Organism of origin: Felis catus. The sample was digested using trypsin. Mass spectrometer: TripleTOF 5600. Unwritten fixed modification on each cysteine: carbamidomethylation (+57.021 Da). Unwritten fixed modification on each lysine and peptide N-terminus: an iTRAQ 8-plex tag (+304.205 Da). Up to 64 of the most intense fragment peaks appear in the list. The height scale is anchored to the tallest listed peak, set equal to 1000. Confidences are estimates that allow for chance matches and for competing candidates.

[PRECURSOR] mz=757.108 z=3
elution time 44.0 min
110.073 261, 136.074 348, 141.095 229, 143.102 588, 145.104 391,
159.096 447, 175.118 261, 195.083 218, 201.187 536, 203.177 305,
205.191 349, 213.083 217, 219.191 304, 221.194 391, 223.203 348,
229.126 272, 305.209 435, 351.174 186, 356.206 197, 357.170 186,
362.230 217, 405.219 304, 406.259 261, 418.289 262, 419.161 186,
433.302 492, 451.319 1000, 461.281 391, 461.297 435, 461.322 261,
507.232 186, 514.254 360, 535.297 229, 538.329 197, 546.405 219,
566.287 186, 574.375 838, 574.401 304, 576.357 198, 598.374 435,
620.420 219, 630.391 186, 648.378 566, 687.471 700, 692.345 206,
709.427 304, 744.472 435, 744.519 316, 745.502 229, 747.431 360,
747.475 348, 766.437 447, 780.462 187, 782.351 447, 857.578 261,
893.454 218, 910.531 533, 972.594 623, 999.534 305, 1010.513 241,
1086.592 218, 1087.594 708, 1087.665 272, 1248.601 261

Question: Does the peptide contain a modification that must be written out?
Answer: None to report.

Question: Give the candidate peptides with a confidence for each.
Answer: GVLLGIDDLQTNQFK
Chance of being right: 90%

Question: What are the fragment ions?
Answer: 305.209: tag ion; 362.230: b1; 433.302: a2; 451.319: y1; 461.297: b2; 535.297: y6²⁺; 574.375: b3; 598.374: y2; 687.471: b4; 709.427: y3-NH3; 744.472: b5; 857.578: b6; 972.594: b7

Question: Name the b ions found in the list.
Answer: b1, b2, b3, b4, b5, b6 and b7.

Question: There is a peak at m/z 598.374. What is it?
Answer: That's y2 at m/z 598.374, in other words the last 2 residues (FK), charge 1+.